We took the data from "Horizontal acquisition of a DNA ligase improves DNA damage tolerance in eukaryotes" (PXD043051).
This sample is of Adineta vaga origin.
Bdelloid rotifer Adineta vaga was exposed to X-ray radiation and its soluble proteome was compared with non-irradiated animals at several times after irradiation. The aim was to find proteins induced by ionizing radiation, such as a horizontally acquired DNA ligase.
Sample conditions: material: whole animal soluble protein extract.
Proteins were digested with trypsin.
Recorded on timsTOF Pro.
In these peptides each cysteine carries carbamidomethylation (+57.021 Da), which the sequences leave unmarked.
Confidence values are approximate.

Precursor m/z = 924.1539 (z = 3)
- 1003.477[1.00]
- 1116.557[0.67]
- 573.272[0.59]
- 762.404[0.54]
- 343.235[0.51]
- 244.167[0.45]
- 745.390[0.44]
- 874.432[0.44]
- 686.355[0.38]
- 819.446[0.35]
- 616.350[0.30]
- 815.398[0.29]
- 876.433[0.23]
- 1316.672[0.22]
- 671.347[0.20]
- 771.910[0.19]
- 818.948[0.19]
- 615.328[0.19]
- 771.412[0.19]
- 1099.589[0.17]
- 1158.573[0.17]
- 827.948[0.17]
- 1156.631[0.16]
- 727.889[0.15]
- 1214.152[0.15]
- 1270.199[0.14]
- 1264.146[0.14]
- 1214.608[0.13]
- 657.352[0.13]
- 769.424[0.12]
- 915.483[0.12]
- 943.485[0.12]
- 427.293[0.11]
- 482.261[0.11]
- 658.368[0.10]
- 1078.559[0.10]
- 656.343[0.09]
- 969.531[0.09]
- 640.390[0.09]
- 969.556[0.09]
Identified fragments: 244.17 = y(2); 343.24 = y(3); 616.35 = y(5); 745.39 = y(6); 874.43 = y(7); 1003.48 = y(8); 1116.56 = y(9); 615.33 = y(10)(2+); 1316.67 = y(11); 1099.59 = y(19)(2+); 1270.20 = y(22)(2+); 573.27 = b(5); 686.36 = b(6); 815.40 = b(7); 943.49 = b(8); 671.35 = b(12)(2+); 727.89 = b(13)(2+); 771.41 = b(14)(2+); 827.95 = b(15)(2+); 1214.61 = b(21)(2+); 1264.15 = b(22)(2+); 969.53 = y(17)-H2O(2+); 762.40 = b(14)-H2O(2+); 818.95 = b(15)-H2O(2+); 819.45 = b(15)-NH3(2+); 427.29 = int ILSI; 771.91 = b(14)(2+)+i
Top hit: ACLDLIEKPMGILSILEEECIVPK (weak); or ACIDLIEKPMGILSILEEECIVPK (weak)
The I/L forms fit the peaks equally well.
Measured neutral mass: 2769.440 Da